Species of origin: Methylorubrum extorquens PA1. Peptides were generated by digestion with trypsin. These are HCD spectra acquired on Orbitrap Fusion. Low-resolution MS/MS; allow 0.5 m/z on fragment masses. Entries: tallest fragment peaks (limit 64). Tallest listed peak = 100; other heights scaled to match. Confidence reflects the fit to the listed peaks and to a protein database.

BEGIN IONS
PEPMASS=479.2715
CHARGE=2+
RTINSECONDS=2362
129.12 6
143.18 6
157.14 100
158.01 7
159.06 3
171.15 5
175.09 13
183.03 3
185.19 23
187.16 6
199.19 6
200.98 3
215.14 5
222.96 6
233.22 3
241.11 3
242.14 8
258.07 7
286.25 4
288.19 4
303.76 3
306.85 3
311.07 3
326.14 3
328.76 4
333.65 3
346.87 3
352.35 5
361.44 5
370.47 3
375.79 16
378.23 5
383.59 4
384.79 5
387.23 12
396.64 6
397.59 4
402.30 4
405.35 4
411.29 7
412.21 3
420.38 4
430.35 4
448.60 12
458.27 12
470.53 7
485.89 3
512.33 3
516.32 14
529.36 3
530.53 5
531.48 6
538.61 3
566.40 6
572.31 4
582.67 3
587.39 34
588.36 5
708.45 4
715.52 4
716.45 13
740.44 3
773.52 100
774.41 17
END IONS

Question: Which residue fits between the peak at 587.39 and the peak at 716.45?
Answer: The residue matching the gap of 129.06 is glutamate (E), residue mass 129.04.

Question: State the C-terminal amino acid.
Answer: Arginine (R).

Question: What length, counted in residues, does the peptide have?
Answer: Its length is 9 residues.

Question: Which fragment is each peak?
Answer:
157.14	a2+ or y1-H2O+
175.09	y1+
185.19	b2+
242.14	b3+
288.19	y2+
387.23	y3+ or y7++
516.32	y4+
587.39	y5+
588.36	y5+ isotope
716.45	y6+
773.52	y7+
774.41	y7+ isotope

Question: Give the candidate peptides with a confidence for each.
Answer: ALGEAEVLR
Probability: 0.99